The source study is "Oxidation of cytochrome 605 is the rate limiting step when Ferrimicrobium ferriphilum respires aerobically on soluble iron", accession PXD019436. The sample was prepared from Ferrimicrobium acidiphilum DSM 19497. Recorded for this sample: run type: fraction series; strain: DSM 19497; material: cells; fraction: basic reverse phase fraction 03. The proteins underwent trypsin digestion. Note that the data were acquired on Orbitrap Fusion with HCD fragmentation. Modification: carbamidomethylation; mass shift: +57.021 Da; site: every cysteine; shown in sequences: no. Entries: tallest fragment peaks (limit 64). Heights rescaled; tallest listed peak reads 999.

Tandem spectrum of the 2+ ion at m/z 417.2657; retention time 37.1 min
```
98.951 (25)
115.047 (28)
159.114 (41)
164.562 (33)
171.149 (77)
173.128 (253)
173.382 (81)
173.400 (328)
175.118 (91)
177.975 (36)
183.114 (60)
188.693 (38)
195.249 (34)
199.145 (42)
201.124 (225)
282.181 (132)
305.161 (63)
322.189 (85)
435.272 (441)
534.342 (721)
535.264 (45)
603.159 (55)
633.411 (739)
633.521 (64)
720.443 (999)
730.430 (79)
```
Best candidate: LSVVLFR 0.99
Chemical formula: C40H68N10O9 | Theoretical neutral mass: 832.5171 Da | Precursor mass error: -0.3 ppm | Intensity explained: 82% | Backbone bonds with an ion: 6 of 6 | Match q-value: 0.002 | Protein match: L-2,4-diaminobutyrate decarboxylase (ddc, A0A0D8FQK6) | Location: 389-395 | Species: Ferrimicrobium acidiphilum
Peak labels: 175.12 y1, 322.19 y2, 435.27 y3, 534.34 y4, 633.41 y5, 720.44 y6, 201.12 b2, 305.16 y2-17, 183.11 b2-18, 282.18 b3-18, 173.13 a2, 171.15 int(VV-28), 199.15 int(VV)